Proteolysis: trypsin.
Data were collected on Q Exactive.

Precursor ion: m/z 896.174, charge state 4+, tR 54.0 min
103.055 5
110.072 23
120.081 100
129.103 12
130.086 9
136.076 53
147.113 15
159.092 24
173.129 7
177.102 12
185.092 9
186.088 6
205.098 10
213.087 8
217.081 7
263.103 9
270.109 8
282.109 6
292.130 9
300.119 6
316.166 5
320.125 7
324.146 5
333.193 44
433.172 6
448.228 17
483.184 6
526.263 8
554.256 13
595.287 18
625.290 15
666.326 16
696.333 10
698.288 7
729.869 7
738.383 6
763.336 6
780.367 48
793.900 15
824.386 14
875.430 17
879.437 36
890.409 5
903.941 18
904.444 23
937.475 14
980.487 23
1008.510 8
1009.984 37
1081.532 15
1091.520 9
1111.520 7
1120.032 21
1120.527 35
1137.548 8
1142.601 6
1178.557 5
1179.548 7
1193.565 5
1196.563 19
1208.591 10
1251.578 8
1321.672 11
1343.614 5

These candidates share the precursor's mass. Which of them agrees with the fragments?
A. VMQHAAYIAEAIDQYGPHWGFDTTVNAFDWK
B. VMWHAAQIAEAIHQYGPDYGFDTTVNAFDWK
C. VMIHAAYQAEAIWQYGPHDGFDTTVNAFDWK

Answer: B

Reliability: firm, 99%
Fragment matches:
immonium H	110.072
immonium F	120.081
y1-H2O	129.103
y1-NH3	130.086
immonium Y	136.076
y1	147.113
immonium W	159.092
internal-GF-CO	177.102
internal-PD-CO	185.092
internal-NA	186.088
internal-GF	205.098
internal-PD	213.087
internal-DT	217.081
internal-FD	263.103
internal-GPD	270.109
internal-QY	292.130
y2-NH3	316.166
internal-GFD	320.125
internal-WH	324.146
y2	333.193
internal-YGPD	433.172
a4	526.263
b4	554.256
y4	595.287
b5	625.290
y5	666.326
b6	696.333
b13^2	729.869
y6-NH3	763.336
y6	780.367
b14^2	793.900
b7	824.386
b15^2	875.430
y7	879.437
b16^2	903.941
b16^2 M+1	904.444
b8	937.475
y8	980.487
b9	1008.510
b18^2	1009.984
y9	1081.532
b19^2	1091.520
b20-NH3^2	1111.520
b20^2	1120.032
b10-NH3	1120.527
b10	1137.548
y10-H2O	1178.557
y10-NH3	1179.548
b21^2	1193.565
y10	1196.563
b11	1208.591
b12	1321.672
y11	1343.614